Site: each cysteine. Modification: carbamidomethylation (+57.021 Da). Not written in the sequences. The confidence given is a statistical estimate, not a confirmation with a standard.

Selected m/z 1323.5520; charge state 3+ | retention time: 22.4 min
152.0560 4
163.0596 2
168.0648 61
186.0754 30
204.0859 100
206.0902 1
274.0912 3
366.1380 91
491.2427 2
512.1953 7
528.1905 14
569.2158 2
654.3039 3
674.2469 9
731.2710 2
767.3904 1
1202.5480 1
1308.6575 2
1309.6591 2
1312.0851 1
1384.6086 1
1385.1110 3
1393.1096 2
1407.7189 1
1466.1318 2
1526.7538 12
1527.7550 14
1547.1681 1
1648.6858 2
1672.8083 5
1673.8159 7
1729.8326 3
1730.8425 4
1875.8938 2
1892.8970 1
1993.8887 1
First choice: IVNETLYENTK, glycosylated (about 2645 Da of glycan, composition uncertain), high, 90%
Neutral mass: 3967.634 Da
Fragment matches: 491.2427 = y4 | 654.3039 = y5 | 767.3904 = y6 | 168.0648 = ox HexNAc-2H2O | 186.0754 = ox HexNAc-H2O | 204.0859 = ox HexNAc | 366.1380 = ox HexHexNAc | 512.1953 = ox HexHexNAcFuc | 528.1905 = ox Hex2HexNAc | 1526.7538 = Y1 | 1672.8083 = Y1+Fuc | 1729.8326 = Y2 | 1875.8938 = Y2+Fuc | 1527.7550 = Y1+i | 1673.8159 = Y1+Fuc+i | 1730.8425 = Y2+i

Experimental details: Cleavage enzyme: trypsin. MS2 fragmentation method: HCD.